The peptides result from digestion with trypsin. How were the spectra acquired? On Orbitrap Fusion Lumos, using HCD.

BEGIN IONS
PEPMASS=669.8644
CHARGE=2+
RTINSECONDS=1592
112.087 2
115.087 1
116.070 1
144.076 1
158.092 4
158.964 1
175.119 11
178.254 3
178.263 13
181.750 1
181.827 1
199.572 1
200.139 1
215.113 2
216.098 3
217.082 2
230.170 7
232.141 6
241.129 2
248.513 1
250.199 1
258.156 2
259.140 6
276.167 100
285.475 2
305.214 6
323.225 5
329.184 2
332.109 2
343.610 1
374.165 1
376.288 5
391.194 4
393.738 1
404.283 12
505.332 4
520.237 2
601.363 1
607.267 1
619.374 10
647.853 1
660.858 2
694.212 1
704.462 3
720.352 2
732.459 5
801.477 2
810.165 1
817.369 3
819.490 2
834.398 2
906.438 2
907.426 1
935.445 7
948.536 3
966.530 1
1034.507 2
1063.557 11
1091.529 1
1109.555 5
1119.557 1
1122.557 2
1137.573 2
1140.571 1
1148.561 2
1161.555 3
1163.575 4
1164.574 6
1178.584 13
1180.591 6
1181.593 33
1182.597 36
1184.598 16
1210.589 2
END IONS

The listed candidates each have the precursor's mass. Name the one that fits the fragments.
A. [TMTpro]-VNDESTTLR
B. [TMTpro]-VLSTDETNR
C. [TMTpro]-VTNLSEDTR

C fits best. For the b and y ions, the match counts are 3 for A, 3 for B and 15 for C.

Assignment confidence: near certain, 99%
Peak annotations:
imm(R-NH3)	112.087
y(1)-NH3	158.092
y(1)	175.119
TN internal	216.098
SE internal	217.082
y(2)-H2O	258.156
y(2)-NH3	259.140
y(2)	276.167
whole tag	305.214
TNL internal	329.184
SED internal	332.109
y(3)-NH3	374.165
a(1)	376.288
y(3)	391.194
b(1)	404.283
b(2)	505.332
y(4)	520.237
b(3)-H2O	601.363
y(5)	607.267
b(3)	619.374
precursor-H2O^2	660.858
a(4)	704.462
y(6)	720.352
b(4)	732.459
b(5)-H2O	801.477
y(7)-NH3	817.369
b(5)	819.490
y(7)	834.398
y(8)	935.445
b(6)	948.536
b(7)	1063.557